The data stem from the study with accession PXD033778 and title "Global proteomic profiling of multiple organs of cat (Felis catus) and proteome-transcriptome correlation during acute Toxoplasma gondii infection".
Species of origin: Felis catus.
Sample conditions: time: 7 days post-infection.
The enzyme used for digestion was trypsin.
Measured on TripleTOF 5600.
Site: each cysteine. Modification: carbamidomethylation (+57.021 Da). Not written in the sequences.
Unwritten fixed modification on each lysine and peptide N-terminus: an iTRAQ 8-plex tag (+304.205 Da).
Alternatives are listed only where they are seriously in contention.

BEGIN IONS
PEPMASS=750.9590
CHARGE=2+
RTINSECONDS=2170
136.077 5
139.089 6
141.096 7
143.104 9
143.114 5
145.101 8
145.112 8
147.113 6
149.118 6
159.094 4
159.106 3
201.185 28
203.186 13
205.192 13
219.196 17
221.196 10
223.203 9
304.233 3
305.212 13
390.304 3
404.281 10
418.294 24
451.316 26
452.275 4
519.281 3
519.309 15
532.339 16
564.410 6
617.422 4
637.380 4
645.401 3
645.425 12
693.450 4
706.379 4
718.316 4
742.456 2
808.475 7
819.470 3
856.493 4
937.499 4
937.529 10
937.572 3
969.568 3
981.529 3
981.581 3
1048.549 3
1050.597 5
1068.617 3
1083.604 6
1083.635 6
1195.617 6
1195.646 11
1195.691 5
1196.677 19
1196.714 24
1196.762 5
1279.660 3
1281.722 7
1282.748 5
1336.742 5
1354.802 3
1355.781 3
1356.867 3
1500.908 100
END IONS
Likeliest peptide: LNLYELK (weak); else LNIYEIK (weak)
Neutral mass: 1499.903 Da
Annotation (first sequence): {"y1": 451.32, "y2": 564.41, "y3": 693.45, "y4": 856.49, "y6": 1083.64, "b1": 418.29, "b2": 532.34, "b3": 645.43, "b4": 808.48, "b5": 937.53, "b6": 1050.60, "a1": 390.30, "a3": 617.42, "prec-NH3^2": 742.46, "internal LYEL": 519.28, "imm Y": 136.08, "intact tag": 305.21}